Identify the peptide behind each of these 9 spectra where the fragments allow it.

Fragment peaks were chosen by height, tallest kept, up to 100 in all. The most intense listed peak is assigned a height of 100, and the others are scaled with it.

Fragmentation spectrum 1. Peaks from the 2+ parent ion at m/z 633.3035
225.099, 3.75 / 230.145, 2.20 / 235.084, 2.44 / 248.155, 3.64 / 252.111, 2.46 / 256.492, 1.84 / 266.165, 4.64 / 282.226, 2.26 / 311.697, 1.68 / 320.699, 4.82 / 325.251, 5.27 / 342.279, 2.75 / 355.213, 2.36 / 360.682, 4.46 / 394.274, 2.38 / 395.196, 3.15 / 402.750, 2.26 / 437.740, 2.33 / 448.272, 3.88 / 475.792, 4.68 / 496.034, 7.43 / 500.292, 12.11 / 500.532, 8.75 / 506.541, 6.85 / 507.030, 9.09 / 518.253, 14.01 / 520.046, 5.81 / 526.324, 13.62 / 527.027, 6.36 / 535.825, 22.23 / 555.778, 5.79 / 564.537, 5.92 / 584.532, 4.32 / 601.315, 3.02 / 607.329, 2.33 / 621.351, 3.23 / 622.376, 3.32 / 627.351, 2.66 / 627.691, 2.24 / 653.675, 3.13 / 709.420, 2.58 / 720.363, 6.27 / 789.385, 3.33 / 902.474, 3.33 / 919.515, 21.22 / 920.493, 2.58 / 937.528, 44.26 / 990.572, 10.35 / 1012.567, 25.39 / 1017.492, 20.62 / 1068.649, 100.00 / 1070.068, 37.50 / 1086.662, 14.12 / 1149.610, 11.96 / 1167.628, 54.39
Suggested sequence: R(+6.02)R(+6.02)S(+79.97)LDS(+79.97)IDK(+4.03) (75%) / R(+6.02)R(+6.02)S(+79.97)LDS(+79.97)LDK(+4.03) (15%)
Mass alone cannot separate the I and L versions.
Ion assignments (top candidate): y2-H2O+ 248.155; y2+ 266.165; b5-H3PO4++ 311.697; b2+ 325.251; b5++ 360.682; b3-H3PO4+ 394.274; b6-H3PO4++ 395.196; y4-H3PO4+ 448.272; b5-H3PO4+ 622.376; b5+ 720.363; b6-H3PO4+ 789.385; b7-H3PO4+ 902.474; b8-H3PO4+ 1017.492

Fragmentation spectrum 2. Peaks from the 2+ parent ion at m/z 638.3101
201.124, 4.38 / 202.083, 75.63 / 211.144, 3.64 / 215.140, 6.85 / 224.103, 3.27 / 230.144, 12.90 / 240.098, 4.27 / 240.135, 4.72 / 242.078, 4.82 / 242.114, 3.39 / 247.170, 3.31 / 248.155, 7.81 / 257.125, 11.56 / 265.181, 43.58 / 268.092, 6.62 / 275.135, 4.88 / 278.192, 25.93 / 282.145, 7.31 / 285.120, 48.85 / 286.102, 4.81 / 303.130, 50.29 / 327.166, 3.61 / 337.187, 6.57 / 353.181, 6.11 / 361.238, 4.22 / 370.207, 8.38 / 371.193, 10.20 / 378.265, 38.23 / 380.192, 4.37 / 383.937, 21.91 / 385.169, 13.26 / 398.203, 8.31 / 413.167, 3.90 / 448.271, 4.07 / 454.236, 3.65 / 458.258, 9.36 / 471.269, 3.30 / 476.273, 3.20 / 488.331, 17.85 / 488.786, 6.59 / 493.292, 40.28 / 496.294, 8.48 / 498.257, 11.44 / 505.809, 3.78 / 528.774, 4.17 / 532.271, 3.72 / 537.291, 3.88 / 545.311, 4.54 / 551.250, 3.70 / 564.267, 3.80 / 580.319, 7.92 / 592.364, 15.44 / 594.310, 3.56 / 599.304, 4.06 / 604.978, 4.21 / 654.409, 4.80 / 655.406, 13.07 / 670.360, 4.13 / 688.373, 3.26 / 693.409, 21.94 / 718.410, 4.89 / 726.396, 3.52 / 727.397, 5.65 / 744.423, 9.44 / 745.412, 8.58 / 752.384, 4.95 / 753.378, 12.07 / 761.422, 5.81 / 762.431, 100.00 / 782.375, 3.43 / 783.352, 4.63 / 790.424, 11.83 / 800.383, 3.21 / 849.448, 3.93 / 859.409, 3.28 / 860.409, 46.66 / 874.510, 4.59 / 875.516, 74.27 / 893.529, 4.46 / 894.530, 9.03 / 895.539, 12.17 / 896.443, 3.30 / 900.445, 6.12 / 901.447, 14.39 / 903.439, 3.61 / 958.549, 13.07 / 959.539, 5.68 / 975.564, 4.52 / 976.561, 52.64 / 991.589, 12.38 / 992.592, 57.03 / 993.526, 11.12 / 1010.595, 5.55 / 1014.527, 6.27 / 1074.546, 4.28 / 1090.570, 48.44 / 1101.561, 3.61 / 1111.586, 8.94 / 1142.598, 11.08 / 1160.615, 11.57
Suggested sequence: SNTIS(+79.97)TVDLNK(+4.03) (99%)
Modified residues: phosphorylation on S5 and a SILAC label on K11
Elemental formula: C49H83[2H]4N14O23P
Calculated monoisotopic mass: 1274.6057 Da
Bond coverage: 8 of 10
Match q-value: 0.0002
Ion assignments: internal-TV 201.124; b2+ 202.083; internal-TI 215.140; y2-H2O+ 247.170; y2-NH3+ 248.155; y2+ 265.181; a3+ 275.135; b3-H2O+ 285.120; b3-NH3+ 286.102; b3+ 303.130; y3-NH3+ 361.238; y3+ 378.265; b4-H2O+ 398.203; y9-H3PO4++ 488.786; y4+ 493.292; y9-H2O++ 528.774; y5+ 592.364; y6+ 693.409; y7-H3PO4+ 762.431; b8-H3PO4+ 800.383; y7+ 860.409; y8-H3PO4+ 875.516; y9-H3PO4+ 976.561; y9+ 1074.546

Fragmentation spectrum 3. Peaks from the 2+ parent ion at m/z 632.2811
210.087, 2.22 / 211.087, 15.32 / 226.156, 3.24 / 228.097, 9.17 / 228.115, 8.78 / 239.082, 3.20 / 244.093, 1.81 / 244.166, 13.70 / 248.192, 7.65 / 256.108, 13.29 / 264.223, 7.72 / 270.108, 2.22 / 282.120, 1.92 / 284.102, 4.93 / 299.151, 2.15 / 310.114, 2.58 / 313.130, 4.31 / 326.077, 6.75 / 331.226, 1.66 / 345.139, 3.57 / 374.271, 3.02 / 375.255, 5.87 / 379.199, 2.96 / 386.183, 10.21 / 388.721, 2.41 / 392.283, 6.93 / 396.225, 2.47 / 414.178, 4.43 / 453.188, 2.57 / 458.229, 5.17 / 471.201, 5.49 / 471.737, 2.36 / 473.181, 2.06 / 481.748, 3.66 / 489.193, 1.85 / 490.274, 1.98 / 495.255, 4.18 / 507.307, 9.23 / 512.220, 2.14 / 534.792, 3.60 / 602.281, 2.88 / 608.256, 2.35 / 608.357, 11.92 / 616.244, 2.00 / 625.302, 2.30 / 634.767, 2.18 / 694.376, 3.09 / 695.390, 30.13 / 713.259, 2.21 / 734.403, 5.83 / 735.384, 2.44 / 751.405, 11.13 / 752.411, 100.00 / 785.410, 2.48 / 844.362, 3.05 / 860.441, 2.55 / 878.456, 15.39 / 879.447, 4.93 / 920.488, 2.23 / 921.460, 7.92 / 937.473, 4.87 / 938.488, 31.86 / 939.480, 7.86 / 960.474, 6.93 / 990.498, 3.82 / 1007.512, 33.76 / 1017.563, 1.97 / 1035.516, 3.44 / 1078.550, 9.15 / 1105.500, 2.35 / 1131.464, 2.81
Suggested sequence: SAS(+79.97)WGSTDQLK(+4.03) (90%) / S(+79.97)ASWGSTDQLK(+4.03) (5%)
The doubt is over which residue is modified.
Modified residues: phosphorylation on S3 and a SILAC label on K11
Elemental formula: C50H75[2H]4N14O22P
Calculated monoisotopic mass: 1262.5482 Da
Bond coverage: 8 of 10
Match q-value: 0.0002
Ion assignments (top candidate): b3-H3PO4+ 228.097; internal-DQ 244.093; y2+ 264.223; b3+ 326.077; internal-TDQ 345.139; y3-H2O+ 374.271; y3-NH3+ 375.255; y3+ 392.283; b4-H3PO4+ 414.178; internal-TDQL 458.229; b5-H3PO4+ 471.201; y4+ 507.307; y5+ 608.357; y6+ 695.390; y7-H2O+ 734.403; y7-NH3+ 735.384; y7+ 752.411; y8-H2O+ 920.488; y8-NH3+ 921.460; y8+ 938.488; y9-H3PO4+ 1007.512; y10-H3PO4+ 1078.550; y9+ 1105.500

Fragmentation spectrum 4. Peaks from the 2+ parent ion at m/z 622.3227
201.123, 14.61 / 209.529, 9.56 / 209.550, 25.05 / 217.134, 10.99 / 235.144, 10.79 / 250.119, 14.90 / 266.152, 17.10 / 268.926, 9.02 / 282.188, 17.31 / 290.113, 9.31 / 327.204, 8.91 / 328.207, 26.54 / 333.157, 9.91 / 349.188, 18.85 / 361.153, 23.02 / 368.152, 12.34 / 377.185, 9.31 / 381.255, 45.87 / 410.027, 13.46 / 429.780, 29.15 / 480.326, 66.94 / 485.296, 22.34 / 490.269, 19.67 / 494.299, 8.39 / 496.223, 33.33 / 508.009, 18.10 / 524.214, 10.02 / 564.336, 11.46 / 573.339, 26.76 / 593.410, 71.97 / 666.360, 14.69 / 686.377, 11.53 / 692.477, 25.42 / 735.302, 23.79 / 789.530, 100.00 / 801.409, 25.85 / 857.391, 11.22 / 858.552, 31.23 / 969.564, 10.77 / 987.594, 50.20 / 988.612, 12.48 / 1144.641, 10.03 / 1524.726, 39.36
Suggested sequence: SAES(+79.97)PVLVVTR(+6.02) (99%)
Modified residues: phosphorylation on S4 and a heavy SILAC label on R11
Elemental formula: C44[13C]6H89N14O20P
Calculated monoisotopic mass: 1242.6316 Da
Bond coverage: 6 of 10
Ion assignments: internal-VT 201.123; y2+ 282.188; y3+ 381.255; y8-H3PO4++ 429.780; y4+ 480.326; y9-H3PO4++ 494.299; precursor-H3PO4++ 573.339; y5+ 593.410; y6+ 692.477; y7+ 789.530; y8-H3PO4+ 858.552; y9-H3PO4+ 987.594

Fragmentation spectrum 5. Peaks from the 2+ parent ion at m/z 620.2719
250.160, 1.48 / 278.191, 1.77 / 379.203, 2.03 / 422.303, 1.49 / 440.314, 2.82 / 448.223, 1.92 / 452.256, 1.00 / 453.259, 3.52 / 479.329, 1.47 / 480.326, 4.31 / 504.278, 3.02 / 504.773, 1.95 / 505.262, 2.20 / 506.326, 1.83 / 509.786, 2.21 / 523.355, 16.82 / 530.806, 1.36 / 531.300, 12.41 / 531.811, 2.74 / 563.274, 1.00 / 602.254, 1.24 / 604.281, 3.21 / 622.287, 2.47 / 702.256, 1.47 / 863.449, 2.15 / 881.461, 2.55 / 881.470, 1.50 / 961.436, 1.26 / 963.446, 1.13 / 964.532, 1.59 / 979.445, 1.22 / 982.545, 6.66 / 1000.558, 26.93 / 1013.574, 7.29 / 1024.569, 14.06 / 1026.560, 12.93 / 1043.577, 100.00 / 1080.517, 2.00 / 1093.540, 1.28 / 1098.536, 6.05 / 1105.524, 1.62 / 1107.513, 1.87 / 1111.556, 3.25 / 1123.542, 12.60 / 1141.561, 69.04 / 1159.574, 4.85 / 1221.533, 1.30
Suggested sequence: R(+6.02)SES(+79.97)SS(+79.97)PR(+6.02)R(+6.02) (55%) / R(+6.02)SESS(+79.97)S(+79.97)PR(+6.02)R(+6.02) (20%) / R(+6.02)SES(+79.97)S(+79.97)SPR(+6.02)R(+6.02) (10%)
The doubt is over which residue is modified.
Ion assignments (top candidate): b2+ 250.160; b3+ 379.203; y3-H2O+ 422.303; y3+ 440.314; b4-H3PO4+ 448.223; b6-H3PO4+ 702.256; b8-H3PO4+ 961.436; y8-H3PO4+ 979.445

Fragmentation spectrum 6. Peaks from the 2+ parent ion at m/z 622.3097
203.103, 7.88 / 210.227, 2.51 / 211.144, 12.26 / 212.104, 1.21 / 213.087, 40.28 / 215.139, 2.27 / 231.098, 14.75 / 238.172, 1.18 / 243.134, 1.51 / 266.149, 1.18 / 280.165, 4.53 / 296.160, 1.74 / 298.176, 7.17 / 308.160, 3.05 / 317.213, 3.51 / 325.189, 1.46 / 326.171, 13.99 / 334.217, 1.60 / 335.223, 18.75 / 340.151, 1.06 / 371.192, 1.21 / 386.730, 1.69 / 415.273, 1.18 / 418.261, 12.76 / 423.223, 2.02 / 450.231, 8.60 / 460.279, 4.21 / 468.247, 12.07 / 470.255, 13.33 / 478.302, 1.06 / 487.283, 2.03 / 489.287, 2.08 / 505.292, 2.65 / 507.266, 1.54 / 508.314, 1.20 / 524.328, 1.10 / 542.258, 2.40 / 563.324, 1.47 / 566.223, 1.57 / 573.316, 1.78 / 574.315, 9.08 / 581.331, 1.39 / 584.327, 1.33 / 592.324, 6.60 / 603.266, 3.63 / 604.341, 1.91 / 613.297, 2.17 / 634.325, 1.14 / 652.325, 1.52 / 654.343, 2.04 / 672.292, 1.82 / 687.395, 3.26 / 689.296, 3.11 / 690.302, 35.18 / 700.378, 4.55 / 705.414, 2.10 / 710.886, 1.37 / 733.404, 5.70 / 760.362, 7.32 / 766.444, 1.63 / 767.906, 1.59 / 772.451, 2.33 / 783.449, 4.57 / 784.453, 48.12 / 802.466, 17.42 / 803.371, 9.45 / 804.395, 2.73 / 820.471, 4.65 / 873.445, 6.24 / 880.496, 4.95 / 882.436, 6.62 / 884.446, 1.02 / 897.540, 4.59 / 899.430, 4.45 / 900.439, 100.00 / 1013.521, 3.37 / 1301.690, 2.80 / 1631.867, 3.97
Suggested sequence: ETLPISST(+79.97)PSK(+4.03) (95%) / ETLPISS(+79.97)TPSK(+4.03) (5%)
The doubt is over which residue is modified.
Modified residues: phosphorylation on T8 and a SILAC label on K11
Elemental formula: C50H83[2H]4N12O22P
Calculated monoisotopic mass: 1242.6047 Da
Bond coverage: 6 of 10
Ion assignments (top candidate): a2+ 203.103; internal-LP 211.144; b2-H2O+ 213.087; internal-TL 215.139; b2+ 231.098; y2+ 238.172; internal-PIS-H2O 280.165; internal-PIS 298.176; y3-H2O+ 317.213; b3-H2O+ 326.171; y3+ 335.223; y4-H3PO4+ 418.261; b4-H2O+ 423.223; y5-H3PO4+ 505.292; y9++ 507.266; internal-PISST(+79.97) 566.223; precursor-H3PO4++ 573.316; y6-H3PO4+ 592.324; y5+ 603.266; y6-H2O+ 672.292; y6+ 690.302; y7-H3PO4+ 705.414; y8-H3PO4+ 802.466; y8-H2O+ 882.436; y8+ 900.439; y9+ 1013.521

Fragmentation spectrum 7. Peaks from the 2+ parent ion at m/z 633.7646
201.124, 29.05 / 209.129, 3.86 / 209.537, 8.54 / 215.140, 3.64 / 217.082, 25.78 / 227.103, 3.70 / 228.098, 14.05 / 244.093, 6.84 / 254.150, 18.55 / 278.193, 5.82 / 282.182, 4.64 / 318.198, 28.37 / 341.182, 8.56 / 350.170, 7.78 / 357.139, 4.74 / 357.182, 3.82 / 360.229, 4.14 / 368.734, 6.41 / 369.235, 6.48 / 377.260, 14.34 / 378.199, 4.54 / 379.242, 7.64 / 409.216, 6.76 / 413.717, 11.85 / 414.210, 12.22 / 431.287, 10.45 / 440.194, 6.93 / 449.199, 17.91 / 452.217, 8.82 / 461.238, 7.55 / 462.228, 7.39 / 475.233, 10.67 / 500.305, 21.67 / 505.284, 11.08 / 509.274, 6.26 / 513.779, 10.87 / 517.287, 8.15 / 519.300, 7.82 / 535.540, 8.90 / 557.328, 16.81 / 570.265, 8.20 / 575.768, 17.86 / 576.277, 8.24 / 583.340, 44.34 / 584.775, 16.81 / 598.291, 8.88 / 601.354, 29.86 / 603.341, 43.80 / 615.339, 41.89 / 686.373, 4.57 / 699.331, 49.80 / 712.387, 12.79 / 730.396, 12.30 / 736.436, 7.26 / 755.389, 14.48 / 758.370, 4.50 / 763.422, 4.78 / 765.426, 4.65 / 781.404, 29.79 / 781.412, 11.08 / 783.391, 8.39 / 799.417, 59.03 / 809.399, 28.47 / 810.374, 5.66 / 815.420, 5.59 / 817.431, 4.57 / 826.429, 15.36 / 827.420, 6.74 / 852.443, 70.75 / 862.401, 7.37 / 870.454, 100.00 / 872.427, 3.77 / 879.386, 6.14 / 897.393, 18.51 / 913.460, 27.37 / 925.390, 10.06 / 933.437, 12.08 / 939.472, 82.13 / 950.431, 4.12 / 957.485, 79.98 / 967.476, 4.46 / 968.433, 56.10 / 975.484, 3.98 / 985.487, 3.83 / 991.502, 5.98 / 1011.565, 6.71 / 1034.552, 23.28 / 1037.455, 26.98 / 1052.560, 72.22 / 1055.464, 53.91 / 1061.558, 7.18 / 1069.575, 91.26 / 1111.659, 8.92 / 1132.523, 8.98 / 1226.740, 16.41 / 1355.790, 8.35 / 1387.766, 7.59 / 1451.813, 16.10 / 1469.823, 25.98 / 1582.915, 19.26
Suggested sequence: LSAS(+79.97)ETS(+79.97)LHR(+6.02) (95%)
Modified residues: phosphorylation on S4, phosphorylation on S7 and a heavy SILAC label on R10
Elemental formula: C39[13C]6H79N15O23P2
Calculated monoisotopic mass: 1265.5150 Da
Bond coverage: 5 of 9
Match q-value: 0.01
Ion assignments: b2+ 201.124; b3-H2O+ 254.150; y2+ 318.198; b4-H3PO4+ 341.182; y5++ 350.170; y3+ 431.287; y7-H3PO4++ 449.199; y4-H3PO4+ 500.305; precursor-H3PO4++ 584.775; y4+ 598.291; y5-H3PO4+ 601.354; y5+ 699.331; y6-H3PO4+ 730.396; y6-H2O+ 810.374; y7-H3PO4+ 897.393; y8-H3PO4+ 968.433; y9-H3PO4+ 1055.464

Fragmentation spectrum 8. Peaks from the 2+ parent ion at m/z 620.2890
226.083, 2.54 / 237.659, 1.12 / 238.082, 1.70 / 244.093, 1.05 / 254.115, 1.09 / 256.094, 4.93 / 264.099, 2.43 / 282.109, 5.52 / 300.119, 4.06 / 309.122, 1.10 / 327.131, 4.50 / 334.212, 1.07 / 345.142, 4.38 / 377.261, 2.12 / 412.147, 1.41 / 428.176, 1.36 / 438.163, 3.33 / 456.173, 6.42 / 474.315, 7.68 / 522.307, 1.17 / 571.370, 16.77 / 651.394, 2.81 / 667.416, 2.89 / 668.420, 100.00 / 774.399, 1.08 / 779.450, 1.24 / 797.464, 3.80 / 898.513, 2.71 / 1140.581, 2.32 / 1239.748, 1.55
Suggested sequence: S(+79.97)SSTEPPPPVR(+6.02) (35%) / SSS(+79.97)TEPPPPVR(+6.02) (35%) / SS(+79.97)STEPPPPVR(+6.02) (30%)
The doubt is over which residue is modified.
Ion assignments (top candidate): b3-H3PO4+ 244.093; b4-H3PO4+ 345.142; y3+ 377.261; y4+ 474.315; y5+ 571.370; y6-NH3+ 651.394; y6+ 668.420; y7-H2O+ 779.450; y7+ 797.464; y8+ 898.513

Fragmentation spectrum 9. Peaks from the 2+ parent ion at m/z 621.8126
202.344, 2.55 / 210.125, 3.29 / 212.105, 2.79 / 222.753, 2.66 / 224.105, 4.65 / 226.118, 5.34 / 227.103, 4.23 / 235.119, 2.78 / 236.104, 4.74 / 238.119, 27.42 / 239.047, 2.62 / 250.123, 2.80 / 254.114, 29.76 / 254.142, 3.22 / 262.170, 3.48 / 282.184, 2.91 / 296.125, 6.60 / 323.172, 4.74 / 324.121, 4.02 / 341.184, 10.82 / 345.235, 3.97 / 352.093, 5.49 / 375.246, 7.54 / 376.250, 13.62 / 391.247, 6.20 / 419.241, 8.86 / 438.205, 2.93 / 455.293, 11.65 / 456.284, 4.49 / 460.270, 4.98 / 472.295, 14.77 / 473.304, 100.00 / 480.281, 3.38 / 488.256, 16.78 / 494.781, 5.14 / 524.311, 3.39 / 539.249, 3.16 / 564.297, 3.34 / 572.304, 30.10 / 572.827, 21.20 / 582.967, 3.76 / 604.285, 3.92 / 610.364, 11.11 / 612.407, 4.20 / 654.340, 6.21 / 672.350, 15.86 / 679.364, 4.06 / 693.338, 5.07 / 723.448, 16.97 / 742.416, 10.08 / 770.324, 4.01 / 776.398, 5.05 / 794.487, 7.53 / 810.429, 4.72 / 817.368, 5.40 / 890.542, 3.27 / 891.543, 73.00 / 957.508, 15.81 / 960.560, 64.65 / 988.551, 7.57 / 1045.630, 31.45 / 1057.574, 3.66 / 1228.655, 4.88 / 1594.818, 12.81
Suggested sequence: SPS(+79.97)PALHPPQK(+4.03) (85%) / S(+79.97)PSPALHPPQK(+4.03) (10%)
The doubt is over which residue is modified.
Modified residues: phosphorylation on S3 and a SILAC label on K11
Elemental formula: C52H80[2H]4N15O18P
Calculated monoisotopic mass: 1241.6107 Da
Bond coverage: 6 of 10
Ion assignments (top candidate): internal-PQ 226.118; internal-HP 235.119; b3-H3PO4+ 254.114; y2-NH3+ 262.170; internal-PAL 282.184; internal-PPQ 323.172; b3+ 352.093; y3+ 376.250; internal-PALH 419.241; y4-H2O+ 455.293; y4+ 473.304; precursor-H3PO4++ 572.827; y5+ 610.364; b7-H3PO4+ 672.350; y6+ 723.448; b7+ 770.324; y7+ 794.487; y8+ 891.543; y9-H3PO4+ 960.560

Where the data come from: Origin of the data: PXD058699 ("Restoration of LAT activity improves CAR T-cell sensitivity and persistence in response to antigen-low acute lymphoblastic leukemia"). The sample material stems from Homo sapiens. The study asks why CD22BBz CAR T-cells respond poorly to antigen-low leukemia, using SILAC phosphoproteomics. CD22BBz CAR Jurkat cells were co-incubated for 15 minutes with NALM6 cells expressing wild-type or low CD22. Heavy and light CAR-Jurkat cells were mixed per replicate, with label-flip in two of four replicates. For digestion, trypsin was used. Data acquired on Q Exactive HF-X. Peaks come from MaxQuant's processed lists, in which most multiply charged fragments are given as 1+.